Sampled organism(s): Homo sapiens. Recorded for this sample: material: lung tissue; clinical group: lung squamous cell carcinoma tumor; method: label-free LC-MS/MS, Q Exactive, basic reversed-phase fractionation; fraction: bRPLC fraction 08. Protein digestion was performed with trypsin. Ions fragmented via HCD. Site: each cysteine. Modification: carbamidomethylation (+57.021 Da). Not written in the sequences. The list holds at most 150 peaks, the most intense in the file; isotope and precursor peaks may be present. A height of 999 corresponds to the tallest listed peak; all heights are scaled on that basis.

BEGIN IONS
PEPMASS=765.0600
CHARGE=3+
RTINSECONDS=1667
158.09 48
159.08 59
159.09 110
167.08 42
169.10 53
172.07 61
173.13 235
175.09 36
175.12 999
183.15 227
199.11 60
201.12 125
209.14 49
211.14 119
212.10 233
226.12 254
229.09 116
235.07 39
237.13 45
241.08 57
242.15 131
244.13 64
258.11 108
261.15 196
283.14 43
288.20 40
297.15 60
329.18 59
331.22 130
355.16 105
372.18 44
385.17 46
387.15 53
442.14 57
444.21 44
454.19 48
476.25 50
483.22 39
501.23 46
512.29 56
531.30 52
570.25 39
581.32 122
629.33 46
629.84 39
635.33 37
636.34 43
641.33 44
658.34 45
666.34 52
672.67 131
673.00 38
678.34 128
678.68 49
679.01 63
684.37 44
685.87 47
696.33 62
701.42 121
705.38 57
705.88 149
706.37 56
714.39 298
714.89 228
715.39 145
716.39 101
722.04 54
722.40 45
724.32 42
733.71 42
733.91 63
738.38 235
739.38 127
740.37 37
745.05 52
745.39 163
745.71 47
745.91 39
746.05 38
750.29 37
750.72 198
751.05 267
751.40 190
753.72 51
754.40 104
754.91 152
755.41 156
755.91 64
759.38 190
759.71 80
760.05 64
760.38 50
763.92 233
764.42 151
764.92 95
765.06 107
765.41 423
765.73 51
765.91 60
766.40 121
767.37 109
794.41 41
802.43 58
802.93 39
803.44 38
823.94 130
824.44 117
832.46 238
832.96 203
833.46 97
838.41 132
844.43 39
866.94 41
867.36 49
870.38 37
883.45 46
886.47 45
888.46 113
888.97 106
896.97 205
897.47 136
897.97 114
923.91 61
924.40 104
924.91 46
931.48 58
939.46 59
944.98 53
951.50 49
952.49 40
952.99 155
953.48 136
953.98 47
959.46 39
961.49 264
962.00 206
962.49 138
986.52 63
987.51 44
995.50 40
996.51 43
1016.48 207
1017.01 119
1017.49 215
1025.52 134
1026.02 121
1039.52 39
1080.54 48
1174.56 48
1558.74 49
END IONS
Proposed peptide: [Carbamyl]-SLQEEHVAVAQLREEAERR
Confidence: 99%
Also possible: nothing close
PTMs: carbamylation on the N-terminus
Share of listed intensity explained: 42%
Backbone bonds with an ion: 9 of 18
Protein match: Plectin (PLEC, Q15149)
Position in protein: 1732-1750
Observed mass: 2292.158 Da
Residues whose order the peaks leave open: S1-L2, H6-V7, A8-V9, A10-E15, A16-E17
Peaks accounted for: 158.09 -> y_1-NH3, 175.12 -> y_1, 226.12 -> b_2-H2O, 242.15 -> internal AVA, 244.13 -> b_2, 331.22 -> y_2, 355.16 -> b_3-NH3, 372.18 -> b_3, 387.15 -> internal QEE, 483.22 -> b_4-H2O, 501.23 -> b_4, 531.30 -> y_4, 629.33 -> y_10++, 629.84 -> y_10++ isotope, 641.33 -> y_16+++, 666.34 -> b_12-NH3++, 705.38 -> y_12-H2O++, 705.88 -> y_12-NH3++, 714.39 -> y_12++, 714.89 -> y_12++ isotope, 715.39 -> y_12++ 2nd isotope, 750.29 -> b_6-NH3, 754.91 -> y_13-H2O++, 755.41 -> y_13-NH3++, 755.91 -> y_13-NH3++ isotope, 759.38 -> prec-NH3+++, 765.06 -> prec+++, 823.94 -> y_14-NH3++, 824.44 -> y_14-NH3++ isotope, 832.46 -> y_14++, 832.96 -> y_14++ isotope, 833.46 -> y_14++ 2nd isotope, 888.46 -> y_15-NH3++, 896.97 -> y_15++, 897.47 -> y_15++ isotope, 897.97 -> y_15++ 2nd isotope, 952.99 -> y_16-NH3++, 953.48 -> y_16-NH3++ isotope, 953.98 -> y_16-NH3++ 2nd isotope, 961.49 -> y_16++, 962.00 -> y_16++ isotope, 962.49 -> y_16++ 2nd isotope, 1017.01 -> y_17-NH3++, 1025.52 -> y_17++, 1026.02 -> y_17++ isotope